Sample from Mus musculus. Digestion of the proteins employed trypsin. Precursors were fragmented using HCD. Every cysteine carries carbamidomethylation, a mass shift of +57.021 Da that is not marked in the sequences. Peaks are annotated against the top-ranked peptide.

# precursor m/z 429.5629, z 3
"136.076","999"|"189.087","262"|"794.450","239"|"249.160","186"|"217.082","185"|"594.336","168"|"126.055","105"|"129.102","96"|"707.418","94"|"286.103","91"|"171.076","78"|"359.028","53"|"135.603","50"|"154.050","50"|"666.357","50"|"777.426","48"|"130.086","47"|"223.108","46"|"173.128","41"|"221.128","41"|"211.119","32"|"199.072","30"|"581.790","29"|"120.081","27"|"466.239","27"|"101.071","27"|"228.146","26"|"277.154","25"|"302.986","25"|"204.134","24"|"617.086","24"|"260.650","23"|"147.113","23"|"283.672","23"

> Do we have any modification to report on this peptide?
Nope.

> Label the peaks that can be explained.
* 136.076 = imm(Y)
* 189.087 = int(SE-28)
* 794.450 = y7
* 249.160 = a2
* 217.082 = int(SE)
* 594.336 = y5
* 129.102 = y1-18
* 707.418 = y6
* 777.426 = y7-17
* 130.086 = y1-17
* 199.072 = int(SE-18)
* 228.146 = int(AR)
* 277.154 = b2
* 204.134 = y2
* 147.113 = y1

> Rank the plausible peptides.
LYSESLARYGK - 0.99

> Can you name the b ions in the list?
b2.